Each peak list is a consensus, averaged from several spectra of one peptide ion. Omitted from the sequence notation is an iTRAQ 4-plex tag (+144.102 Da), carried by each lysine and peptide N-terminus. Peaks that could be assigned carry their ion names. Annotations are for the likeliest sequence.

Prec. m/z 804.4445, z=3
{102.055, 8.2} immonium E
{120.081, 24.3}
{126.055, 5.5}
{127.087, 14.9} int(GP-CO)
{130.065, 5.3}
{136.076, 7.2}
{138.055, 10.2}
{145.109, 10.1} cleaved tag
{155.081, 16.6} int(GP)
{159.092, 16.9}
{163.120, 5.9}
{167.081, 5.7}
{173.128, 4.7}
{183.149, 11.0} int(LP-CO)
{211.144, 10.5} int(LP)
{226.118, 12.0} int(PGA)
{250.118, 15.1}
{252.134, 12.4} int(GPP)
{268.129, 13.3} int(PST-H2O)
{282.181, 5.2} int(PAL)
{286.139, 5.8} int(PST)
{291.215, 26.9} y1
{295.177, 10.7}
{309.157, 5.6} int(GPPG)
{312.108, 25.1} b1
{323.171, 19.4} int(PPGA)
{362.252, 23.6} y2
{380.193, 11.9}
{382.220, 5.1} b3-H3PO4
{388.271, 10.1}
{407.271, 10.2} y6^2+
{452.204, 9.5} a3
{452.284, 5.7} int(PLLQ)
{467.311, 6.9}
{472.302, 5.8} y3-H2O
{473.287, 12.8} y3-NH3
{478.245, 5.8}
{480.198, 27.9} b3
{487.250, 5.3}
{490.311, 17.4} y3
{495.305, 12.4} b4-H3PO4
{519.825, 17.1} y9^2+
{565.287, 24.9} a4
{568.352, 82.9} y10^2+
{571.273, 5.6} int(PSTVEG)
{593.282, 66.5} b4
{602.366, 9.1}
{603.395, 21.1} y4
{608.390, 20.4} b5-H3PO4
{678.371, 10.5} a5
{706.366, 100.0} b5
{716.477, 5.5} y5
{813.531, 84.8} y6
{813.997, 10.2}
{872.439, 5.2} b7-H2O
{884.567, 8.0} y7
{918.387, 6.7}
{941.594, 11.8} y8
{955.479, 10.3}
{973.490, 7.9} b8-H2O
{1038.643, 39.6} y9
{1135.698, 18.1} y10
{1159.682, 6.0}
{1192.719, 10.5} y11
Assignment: S[Phospho]PALLPSTVEGPPGAPLLQAK - very strong
PTMs: phosphorylation on S1 | Formula: C101[13C]6H180N25[15N]2O33P | Share of listed intensity explained: 82% | Bonds covered: 15 of 20 | Protein: 182 kDa tankyrase-1-binding protein (Tnks1bp1, P58871) | Position in protein: 568-588

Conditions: The sample is from Mus musculus. The technique used to fragment the peptides was HCD.